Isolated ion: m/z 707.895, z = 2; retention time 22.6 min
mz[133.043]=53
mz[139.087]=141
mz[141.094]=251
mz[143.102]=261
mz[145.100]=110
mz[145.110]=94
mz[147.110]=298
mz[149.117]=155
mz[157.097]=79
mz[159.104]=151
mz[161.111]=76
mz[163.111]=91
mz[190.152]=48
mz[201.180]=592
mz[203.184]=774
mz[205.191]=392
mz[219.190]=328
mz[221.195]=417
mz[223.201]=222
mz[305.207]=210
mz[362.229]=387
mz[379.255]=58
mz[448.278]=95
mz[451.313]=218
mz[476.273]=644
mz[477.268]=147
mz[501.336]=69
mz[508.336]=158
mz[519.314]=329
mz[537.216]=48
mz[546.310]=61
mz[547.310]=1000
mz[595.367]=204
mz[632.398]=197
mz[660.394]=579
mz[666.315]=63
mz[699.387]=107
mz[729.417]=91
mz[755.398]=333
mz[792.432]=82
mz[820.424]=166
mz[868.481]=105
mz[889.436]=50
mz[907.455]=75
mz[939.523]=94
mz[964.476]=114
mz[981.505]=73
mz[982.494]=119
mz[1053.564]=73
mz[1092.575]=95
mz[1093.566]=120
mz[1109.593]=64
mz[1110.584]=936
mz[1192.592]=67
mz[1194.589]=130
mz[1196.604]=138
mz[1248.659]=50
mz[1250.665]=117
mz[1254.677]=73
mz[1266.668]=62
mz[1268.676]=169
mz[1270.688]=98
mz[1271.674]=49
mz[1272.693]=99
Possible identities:
1) (itraq8)-GNAIC(cam)SGK(itraq8) (prob. 0.99)
Molecular formula: C45[13C]14H103N17[15N]2O18S
Theoretical neutral mass: 1413.7860 Da
Share of listed intensity explained: 40%
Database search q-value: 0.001
Neutral mass: 1413.775 Da
Order not fixed by the main ion series: none
Assigned peaks: 451.313 y1, 508.336 y2, 595.367 y3, 755.398 y4, 868.481 y5, 939.523 y6, 1053.564 y7, 362.229 b1, 476.273 b2, 547.310 b3, 660.394 b4, 820.424 b5, 907.455 b6, 964.476 b7, 889.436 b6-H2O, 448.278 a2, 519.314 a3, 632.398 a4, 792.432 a5, 699.387 prec-NH3++, 133.043 C(cam) immonium

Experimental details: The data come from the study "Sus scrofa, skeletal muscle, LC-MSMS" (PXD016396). The sample was obtained from Sus scrofa domesticus. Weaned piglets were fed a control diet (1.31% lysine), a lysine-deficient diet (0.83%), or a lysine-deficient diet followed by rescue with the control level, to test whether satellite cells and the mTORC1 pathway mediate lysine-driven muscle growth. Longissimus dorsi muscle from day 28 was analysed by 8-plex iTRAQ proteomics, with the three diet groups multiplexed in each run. Recorded for this sample: run type: fraction series; strain: Duroc x Landrace x Large White crossbred; material: longissimus dorsi skeletal muscle; multiplexed diets: control (1.31% lysine), lysine deficiency (0.83% lysine), lysine rescue, pooled reference; fraction: 12. The digest was prepared with trypsin. Fragmentation was carried out by HCD, with Orbitrap Fusion as the instrument.